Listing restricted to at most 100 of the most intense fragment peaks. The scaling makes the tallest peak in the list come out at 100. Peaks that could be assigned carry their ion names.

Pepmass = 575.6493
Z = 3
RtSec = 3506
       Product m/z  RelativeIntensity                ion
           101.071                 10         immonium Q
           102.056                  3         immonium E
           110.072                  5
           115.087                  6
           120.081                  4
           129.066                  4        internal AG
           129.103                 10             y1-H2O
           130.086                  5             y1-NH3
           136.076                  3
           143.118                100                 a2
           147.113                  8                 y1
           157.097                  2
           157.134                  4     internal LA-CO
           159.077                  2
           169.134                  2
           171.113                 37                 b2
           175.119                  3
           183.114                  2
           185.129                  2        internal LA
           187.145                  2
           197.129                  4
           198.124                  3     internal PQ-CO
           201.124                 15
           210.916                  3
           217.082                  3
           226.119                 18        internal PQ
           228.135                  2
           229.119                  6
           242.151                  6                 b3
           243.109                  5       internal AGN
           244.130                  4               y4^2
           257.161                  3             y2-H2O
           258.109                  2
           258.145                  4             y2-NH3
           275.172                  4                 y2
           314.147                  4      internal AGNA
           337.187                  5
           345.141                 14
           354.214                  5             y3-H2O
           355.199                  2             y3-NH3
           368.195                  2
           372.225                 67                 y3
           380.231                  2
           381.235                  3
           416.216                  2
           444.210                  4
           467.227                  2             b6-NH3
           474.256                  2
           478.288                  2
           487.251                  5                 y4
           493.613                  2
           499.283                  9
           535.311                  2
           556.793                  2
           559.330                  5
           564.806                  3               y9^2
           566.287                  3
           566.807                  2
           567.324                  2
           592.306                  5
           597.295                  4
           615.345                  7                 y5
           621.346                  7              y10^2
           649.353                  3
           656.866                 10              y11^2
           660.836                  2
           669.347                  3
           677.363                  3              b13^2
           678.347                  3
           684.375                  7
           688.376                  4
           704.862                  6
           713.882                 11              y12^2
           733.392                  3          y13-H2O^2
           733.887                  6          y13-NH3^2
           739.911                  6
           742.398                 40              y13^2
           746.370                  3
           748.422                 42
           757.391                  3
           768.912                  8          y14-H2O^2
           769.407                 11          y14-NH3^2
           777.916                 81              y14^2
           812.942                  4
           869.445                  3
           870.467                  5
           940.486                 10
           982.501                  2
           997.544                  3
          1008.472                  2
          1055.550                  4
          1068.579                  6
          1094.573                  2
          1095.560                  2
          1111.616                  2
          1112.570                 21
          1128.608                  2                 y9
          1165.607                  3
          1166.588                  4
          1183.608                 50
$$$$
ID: GLAGNAILREDKDPQK (99%)
PTMs: none
Chemical formula: C73H125N23O25
Monoisotopic mass: 1723.9217 Da
Precursor mass error: +2.5 ppm
Share of listed intensity explained: 60%
Cleavages seen: 11 of 15
Protein match: Neutrophil gelatinase-associated lipocalin (LCN2, P80188)
Protein positions: 55-70
Observed mass: 1723.926 Da

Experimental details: Derived from Homo sapiens. Sample conditions: material: stimulated saliva; extract: LysC and trypsin digest; method: nano-LC C18 reversed phase, Q Exactive HF, top12 DDA HCD. Fragmentation technique: HCD.